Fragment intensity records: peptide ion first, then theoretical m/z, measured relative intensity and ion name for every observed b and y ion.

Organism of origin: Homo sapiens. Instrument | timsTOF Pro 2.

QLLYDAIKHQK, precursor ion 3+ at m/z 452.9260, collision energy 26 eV
206.619; 358 y3++
275.171; 505 y2
412.230; 841 y3
420.240; 505 y7++
501.772; 620 y8++
540.325; 999 y4
541.803; 936 b9++
558.314; 252 y9++
605.833; 547 b10++
614.856; 515 y10++
633.324; 284 b5
653.409; 242 y5
724.446; 747 y6
839.473; 221 y7
1002.537; 105 y8

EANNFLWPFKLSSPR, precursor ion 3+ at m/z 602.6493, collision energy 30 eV
466.272; 633 y8++
559.311; 99 y9++
559.320; 247 y5
615.853; 633 y10++
689.388; 99 y11++
803.430; 99 y13++
838.949; 999 y14++
931.536; 633 y8
1117.615; 119 y9
1230.699; 761 y10

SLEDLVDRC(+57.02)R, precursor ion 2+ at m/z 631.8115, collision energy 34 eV
445.193; 755 b4
491.251; 999 y3
558.277; 244 b5
606.278; 325 y4
657.345; 116 b6
705.346; 500 y5
772.372; 128 b7
818.430; 267 y6
933.457; 163 y7

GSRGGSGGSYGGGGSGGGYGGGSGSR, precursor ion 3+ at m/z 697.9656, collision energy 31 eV
301.162; 200 b3
319.172; 636 y3
370.670; 354 y8++
406.204; 336 y4
427.691; 599 y10++
456.202; 309 y11++
462.202; 390 b11++
463.226; 91 y5
490.713; 409 b12++
499.718; 254 y12++
502.237; 400 b6
519.223; 227 b13++
520.247; 436 y6
528.229; 372 y13++
547.734; 209 b14++
556.739; 754 y14++
559.258; 236 b7
577.269; 999 y7
585.250; 454 y15++
591.250; 345 b15++
613.761; 427 y16++
616.280; 91 b8
619.761; 527 b16++
676.782; 390 b18++
695.293; 245 y17++
703.312; 263 b9
740.332; 200 y8
758.314; 200 b19++
786.825; 318 b20++
797.354; 436 y9
854.375; 427 y10
866.375; 318 b10
911.397; 536 y11
923.397; 663 b11
980.418; 445 b12
998.429; 218 y12
1037.439; 218 b13
1055.450; 118 y13
1094.461; 236 b14
1112.472; 281 y14
1169.493; 91 y15
1181.493; 200 b15
1226.515; 209 y16
1352.557; 191 b18